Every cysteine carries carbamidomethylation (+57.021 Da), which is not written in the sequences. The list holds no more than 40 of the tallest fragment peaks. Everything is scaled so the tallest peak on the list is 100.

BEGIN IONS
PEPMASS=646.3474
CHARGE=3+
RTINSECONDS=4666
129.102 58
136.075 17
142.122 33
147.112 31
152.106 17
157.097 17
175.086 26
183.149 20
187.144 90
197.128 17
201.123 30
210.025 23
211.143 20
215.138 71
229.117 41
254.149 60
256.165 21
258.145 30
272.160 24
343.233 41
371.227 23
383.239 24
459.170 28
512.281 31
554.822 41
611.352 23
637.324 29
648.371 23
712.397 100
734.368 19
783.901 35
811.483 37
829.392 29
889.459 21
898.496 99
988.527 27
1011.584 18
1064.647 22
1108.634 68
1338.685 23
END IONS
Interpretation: LTGVVEDDPLSVTVEHVK
Chance of being right: 99%
Not ruled out: none
Modified residues: none
Bond coverage: 13 of 17
Measured neutral mass: 1936.020 Da
Residues whose order the peaks leave open: L1-T2, S11-V12, H16-V17
Assignments: 712.397 is y6 | 898.496 is y8 | 187.144 is a2 | 215.138 is b2 | 1108.634 is y10 | 254.149 is b3-H2O | 129.102 is y1-H2O | 229.117 is int VE | 554.822 is y10++ | 343.233 is a4 | 783.901 is y14++ | 147.112 is y1 | 512.281 is y4 | 201.123 is int LS | 258.145 is int TGV | 829.392 is b8 | 459.170 is int VEDD | 383.239 is y3 | 272.160 is b3 | 611.352 is y5 | 1338.685 is y12 | 371.227 is b4 | 256.165 is int GVV | 211.143 is int PL | 183.149 is int PL-CO | 734.368 is y13++ | 1011.584 is y9 | 157.097 is int GV | 197.128 is b2-H2O

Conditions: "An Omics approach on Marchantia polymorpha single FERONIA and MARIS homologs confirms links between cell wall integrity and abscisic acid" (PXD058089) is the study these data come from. The sample derives from Marchantia polymorpha. The sample: run type: fraction series; material: thallus with rhizoids; pooled conditions: Tak-1, Tak-2, Mpfer-1, Mpmri-1; extract: strong cation exchange fractionation; fraction: SCX fraction 7. The proteins were cleaved with trypsin. Recorded with HCD fragmentation (instrument: Q Exactive Plus).